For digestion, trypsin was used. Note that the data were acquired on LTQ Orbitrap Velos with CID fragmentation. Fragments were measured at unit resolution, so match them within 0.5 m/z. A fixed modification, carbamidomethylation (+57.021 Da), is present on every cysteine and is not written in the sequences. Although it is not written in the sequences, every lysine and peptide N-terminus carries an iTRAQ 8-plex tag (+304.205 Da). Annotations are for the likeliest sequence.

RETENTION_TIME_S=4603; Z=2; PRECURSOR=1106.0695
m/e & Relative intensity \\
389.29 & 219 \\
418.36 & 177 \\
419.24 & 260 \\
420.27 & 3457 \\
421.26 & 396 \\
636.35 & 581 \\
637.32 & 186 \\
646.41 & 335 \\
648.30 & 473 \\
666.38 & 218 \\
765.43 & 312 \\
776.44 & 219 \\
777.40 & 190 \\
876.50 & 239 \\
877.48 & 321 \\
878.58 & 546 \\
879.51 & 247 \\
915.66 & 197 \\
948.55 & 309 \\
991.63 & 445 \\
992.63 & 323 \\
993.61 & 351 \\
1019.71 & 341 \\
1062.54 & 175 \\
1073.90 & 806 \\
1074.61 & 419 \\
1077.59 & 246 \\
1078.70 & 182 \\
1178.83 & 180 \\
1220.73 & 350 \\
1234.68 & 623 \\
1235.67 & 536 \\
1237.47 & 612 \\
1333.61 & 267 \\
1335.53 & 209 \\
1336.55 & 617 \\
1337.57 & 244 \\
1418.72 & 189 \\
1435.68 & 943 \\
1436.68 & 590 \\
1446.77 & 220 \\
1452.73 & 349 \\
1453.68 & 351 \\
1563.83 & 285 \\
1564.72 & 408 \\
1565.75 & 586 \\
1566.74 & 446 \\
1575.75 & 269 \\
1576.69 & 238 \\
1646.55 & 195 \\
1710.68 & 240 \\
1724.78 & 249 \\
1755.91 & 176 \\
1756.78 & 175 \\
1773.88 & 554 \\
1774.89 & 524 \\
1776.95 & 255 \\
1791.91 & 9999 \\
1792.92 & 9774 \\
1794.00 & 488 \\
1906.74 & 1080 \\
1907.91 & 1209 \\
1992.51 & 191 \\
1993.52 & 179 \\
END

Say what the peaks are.
636.35: y5, 765.43: y6 +E, 878.58: y7 +L, 991.63: y8 +L, 1234.68: y11 +GSV, 1452.73: y12 +W(diox), 1565.75: y13 +L, 1791.91: y15 +PE, 420.27: b1 +D, 646.41: b3 +PE, 1220.73: b8, 1333.61: b9 +L, 1446.77: b10 +L, 1575.75: b11 +E, 1776.95: b13 +SN, 1435.68: y12-NH3, 1773.88: y15-H2O, 421.26: b1 isotope, 637.32: y5 isotope, 879.51: y7 isotope, 992.63: y8 isotope, 1235.67: y11 isotope, 1436.68: y12-NH3 isotope, 1453.68: y12 isotope, 1566.74: y13 isotope, 1576.69: b11 isotope, 1792.92: y15 isotope

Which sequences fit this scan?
{"DPELW(diox)GSVLLESNPYR": "90%"}

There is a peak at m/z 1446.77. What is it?
It is b10 at m/z 1446.77: the first 10 residues (DPELWGSVLL), charge 1+.

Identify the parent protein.
Clathrin heavy chain 1 (Cltc, P11442, Rattus norvegicus), residues 952 to 967.